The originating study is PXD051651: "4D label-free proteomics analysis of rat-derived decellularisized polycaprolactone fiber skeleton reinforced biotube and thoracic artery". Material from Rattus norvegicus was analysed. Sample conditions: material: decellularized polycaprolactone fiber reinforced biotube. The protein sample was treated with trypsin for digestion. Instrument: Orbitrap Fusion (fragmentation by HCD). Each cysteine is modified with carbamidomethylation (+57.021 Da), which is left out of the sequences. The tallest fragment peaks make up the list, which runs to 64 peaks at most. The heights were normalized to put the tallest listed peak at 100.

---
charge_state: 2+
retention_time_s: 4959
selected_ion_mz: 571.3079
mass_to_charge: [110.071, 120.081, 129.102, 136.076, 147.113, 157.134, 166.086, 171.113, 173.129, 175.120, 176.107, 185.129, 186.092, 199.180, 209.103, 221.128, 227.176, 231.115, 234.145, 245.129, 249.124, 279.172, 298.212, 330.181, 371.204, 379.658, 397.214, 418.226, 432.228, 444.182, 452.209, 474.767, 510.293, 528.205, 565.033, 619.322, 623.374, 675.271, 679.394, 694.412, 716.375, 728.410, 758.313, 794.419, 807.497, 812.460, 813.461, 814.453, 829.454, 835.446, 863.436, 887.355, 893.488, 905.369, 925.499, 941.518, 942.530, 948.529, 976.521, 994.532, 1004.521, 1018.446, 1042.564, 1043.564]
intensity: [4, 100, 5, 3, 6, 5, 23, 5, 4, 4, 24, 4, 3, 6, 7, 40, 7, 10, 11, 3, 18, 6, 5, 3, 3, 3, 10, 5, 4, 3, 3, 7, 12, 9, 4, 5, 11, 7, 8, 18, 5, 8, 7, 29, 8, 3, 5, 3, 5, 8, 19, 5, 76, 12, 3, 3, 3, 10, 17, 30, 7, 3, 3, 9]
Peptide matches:
- FTVDRPFLF 99%
Modifications: none; Mass error: +3.9 ppm; Intensity explained: 60%; Bond coverage: 8 of 8; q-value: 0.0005; Protein match: Heparin cofactor 2 (Serpind1, Q64268); Residues: 449-457; Protein's organism: Rattus norvegicus; Termini: one end was not made by the enzyme; Stretches of unproven order: none
Peak annotations:
ion	m/z
Imm-F	120.081
y1	166.086
a2	221.128
b2-H2O	231.115
int PF	245.129
b2	249.124
y2	279.172
b3-H2O	330.181
int VDR	371.204
b7 2+	432.228
b5	619.322
y5	679.394
b6	716.375
y6	794.419
a7	835.446
b7	863.436
y7	893.488
a8	948.529
b8	976.521
y8	994.532